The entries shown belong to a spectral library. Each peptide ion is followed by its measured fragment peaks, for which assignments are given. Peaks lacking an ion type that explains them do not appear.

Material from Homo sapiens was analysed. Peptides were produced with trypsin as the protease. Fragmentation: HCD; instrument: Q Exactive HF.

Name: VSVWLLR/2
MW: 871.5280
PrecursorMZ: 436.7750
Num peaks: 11
72.082 100 V immonium
86.097 30 L/I immonium
159.117 10 a2
175.122 12 y1
187.110 12 b2
268.165 3 b3-H2O
288.203 3 y2
401.284 8 y3
587.369 26 y4
686.441 14 y5
773.478 11 y6
Estimated confidence: 99%